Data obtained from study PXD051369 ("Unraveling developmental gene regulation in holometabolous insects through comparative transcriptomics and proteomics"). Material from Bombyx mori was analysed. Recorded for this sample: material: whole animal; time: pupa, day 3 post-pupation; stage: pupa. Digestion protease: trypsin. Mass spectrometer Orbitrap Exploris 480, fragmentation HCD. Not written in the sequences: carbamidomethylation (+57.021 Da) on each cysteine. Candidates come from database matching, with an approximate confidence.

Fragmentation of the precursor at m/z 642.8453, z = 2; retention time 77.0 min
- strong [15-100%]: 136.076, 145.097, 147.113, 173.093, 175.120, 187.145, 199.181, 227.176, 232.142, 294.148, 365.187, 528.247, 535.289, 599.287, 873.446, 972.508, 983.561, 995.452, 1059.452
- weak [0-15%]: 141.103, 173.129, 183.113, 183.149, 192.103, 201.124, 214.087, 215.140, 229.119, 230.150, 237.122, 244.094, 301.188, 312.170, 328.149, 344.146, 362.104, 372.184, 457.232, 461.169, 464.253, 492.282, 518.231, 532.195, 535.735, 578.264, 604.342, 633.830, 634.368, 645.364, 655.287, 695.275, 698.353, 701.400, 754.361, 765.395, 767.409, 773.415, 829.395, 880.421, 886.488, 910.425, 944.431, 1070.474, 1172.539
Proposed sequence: TAEPIQLELDR
Confidence: 90%
Modified residues: none | Theoretical neutral mass: 1283.6721 Da | Explained intensity: 14% | Bond coverage: 6 of 10 | Measured neutral mass: 1283.676 Da | Order not fixed by the main ion series: T1-A2, L7-D10
Peak assignments: y8 (983.561); b2 (173.093); y1 (175.120); a2 (145.097); y6 (773.415); y5 (645.364); y8^2+ (492.282); prec-H2O^2+ (633.830); y7 (886.488)
Apparently also in the isolation window: LIDDMVAYAM[Oxidation]K [z=2] - y1 (147.113); b2 (227.176); y2 (294.148); y3 (365.187); b4 (457.232); y4 (528.247); y5 (599.287); y6 (698.353); y7 (829.395); y8 (944.431); y9 (1059.452); y10 (1172.539)